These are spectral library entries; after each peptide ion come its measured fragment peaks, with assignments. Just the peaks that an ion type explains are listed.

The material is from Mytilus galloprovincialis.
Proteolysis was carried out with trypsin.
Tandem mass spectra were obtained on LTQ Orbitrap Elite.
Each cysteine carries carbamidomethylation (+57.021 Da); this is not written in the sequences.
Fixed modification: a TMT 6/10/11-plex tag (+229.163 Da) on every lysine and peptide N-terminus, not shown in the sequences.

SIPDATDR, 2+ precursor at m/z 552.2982
112.087|84 imm. R-NH3
158.093|170 y1-NH3
175.119|950 y1
230.170|631 intact tag
273.121|197 y2-NH3
284.125|141 int. PDA
289.209|133 a1
290.147|121 y2
317.203|631 b1
385.173|66 int. PDAT
402.293|312 a2
430.285|483 b2
462.231|887 y4
500.201|163 int. PDATD
577.259|94 y5
642.368|999 b4
657.286|198 y6-NH3
674.311|434 y6
713.406|183 b5
787.396|201 y7
929.473|117 b7
How sure: 0.99

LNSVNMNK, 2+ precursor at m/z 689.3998
230.170|999 intact tag
315.259|150 a1
343.255|164 b1
376.275|128 y1
457.297|165 b2
490.318|141 y2
516.336|153 a3
544.329|137 b3
615.402|85 a4
621.360|117 y3
643.398|108 b4
729.440|46 a5
735.403|194 y4
757.441|216 b5
834.467|109 y5
921.499|94 y6
1002.515|102 b7
1035.551|290 y7
How sure: 0.99

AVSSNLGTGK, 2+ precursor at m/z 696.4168
230.170|999 intact tag
273.212|252 a1
301.207|598 b1
372.281|173 a2
376.276|102 y1
400.276|271 b2
433.298|186 y2
459.313|55 a3
487.308|164 b3
534.344|139 y3
546.347|59 a4
574.340|118 b4
591.366|452 y4
660.389|101 a5
688.384|470 b5
704.450|214 y5
773.472|94 a6
801.466|252 b6
818.494|111 y6
858.489|226 b7
905.528|191 y7
959.540|63 b8
992.557|475 y8
1016.552|74 b9
1091.628|208 y9
1391.827|317 p
How sure: 0.99

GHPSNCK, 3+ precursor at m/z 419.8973
110.071|260 imm. H
157.097|158 int. PS-CO
185.092|70 int. PS
230.170|362 intact tag
259.197|101 a1
287.192|462 b1
376.275|197 y1
396.256|797 a2
424.251|999 b2
536.306|213 y2
650.351|198 y3
720.355|155 y4-NH3
737.379|400 y4
How sure: 0.99